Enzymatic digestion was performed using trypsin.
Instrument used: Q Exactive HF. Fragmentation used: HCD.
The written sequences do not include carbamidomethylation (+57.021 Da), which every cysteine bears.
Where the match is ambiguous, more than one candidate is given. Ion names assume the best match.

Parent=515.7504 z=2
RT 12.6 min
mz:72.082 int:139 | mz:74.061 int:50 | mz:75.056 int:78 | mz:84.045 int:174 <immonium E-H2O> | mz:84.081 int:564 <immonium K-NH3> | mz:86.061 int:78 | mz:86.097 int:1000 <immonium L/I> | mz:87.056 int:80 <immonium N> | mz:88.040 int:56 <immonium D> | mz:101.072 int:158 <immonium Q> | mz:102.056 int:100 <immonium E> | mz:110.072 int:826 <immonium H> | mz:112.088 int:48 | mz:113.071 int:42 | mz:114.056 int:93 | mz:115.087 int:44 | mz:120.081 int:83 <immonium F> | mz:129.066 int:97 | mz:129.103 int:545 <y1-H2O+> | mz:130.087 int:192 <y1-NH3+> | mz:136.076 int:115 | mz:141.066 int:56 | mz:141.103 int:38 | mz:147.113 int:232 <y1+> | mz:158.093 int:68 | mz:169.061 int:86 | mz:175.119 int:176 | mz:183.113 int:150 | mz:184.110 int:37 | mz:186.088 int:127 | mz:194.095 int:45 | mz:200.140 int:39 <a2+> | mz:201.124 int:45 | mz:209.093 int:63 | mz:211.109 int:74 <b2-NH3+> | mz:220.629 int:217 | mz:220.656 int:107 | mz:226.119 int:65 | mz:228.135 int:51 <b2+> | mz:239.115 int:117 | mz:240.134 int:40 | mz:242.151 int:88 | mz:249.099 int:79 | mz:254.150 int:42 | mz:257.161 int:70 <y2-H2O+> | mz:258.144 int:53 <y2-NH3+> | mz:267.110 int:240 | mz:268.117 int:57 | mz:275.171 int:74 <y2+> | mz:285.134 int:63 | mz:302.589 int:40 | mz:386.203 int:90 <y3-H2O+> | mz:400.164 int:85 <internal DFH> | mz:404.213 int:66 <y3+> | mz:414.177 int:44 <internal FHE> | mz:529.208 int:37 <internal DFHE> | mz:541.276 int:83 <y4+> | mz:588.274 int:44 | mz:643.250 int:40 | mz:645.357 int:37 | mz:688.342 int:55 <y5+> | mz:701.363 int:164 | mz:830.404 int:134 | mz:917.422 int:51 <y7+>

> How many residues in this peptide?
8 residues.

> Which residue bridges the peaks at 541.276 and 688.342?
The match is phenylalanine (F): gap 147.066, residue mass 147.068.

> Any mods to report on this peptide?
No.

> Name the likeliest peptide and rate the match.
LNDFHEQK (secure)